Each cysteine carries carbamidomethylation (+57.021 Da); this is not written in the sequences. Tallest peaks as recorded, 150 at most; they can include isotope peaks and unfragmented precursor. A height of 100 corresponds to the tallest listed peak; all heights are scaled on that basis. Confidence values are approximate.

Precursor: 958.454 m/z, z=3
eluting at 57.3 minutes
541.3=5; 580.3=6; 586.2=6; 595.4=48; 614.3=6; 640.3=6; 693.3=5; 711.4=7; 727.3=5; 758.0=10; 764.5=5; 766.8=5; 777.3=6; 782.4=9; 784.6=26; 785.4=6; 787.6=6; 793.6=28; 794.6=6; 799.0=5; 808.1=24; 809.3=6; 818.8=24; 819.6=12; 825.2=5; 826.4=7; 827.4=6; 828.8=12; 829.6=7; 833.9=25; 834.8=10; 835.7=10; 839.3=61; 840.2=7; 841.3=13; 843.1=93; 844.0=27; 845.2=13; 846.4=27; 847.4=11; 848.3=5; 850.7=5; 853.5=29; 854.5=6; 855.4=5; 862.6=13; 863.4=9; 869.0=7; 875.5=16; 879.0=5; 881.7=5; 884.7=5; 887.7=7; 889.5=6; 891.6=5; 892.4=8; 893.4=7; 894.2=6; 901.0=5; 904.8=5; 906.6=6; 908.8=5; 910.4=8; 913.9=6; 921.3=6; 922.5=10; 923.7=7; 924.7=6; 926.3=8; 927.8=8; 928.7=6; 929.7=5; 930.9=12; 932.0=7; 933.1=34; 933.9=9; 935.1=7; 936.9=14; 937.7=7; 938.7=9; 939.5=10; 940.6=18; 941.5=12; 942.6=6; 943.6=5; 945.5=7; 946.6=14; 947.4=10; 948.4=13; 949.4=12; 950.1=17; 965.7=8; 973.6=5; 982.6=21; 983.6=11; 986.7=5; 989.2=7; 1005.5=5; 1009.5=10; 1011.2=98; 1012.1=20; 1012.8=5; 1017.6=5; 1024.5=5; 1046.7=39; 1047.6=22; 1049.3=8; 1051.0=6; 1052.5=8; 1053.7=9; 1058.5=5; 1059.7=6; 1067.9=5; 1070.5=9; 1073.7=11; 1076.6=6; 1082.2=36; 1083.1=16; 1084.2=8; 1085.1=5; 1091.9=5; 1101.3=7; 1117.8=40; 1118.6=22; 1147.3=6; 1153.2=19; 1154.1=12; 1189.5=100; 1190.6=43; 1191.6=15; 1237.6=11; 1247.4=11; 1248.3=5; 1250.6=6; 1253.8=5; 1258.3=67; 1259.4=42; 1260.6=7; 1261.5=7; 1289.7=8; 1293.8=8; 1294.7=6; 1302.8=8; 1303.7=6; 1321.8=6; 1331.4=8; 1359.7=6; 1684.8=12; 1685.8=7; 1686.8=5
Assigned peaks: y12^2 = 595.4, b7 = 640.3, b8 = 711.4, b17^2 = 758.0, b9 = 782.4, b18-18^2 = 784.6, b18^2 = 793.6, y17^2 = 808.1, b19-18^2 = 833.9, b19^2 = 843.1, b10 = 853.5, b10 isotope = 854.5, b11 = 910.4, y19^2 = 933.1, y9 = 948.4, y20^2 = 982.6, y10 = 1005.5, b12 = 1009.5, y21^2 = 1011.2, y22^2 = 1046.7, y23^2 = 1082.2, y24^2 = 1117.8, y25^2 = 1153.2, y12 = 1189.5, y12 isotope = 1190.6, y27^2 = 1258.3, y28^2 = 1293.8, y14 = 1359.7, b19 = 1684.8, b19 isotope = 1685.8
Putative IDs: {"DGDAPLAAAAGVDLPGTAVPSGQEDATTAGR plus a sodium ion in place of a proton (+21.982 Da), site not determined": 0.40}

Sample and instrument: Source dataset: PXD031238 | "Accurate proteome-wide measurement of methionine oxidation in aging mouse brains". Species sampled: Mus musculus. Proteins were digested with trypsin. Fragment spectra were generated by CID and measured on Orbitrap Fusion Lumos. Fragment tolerance: 0.5 m/z.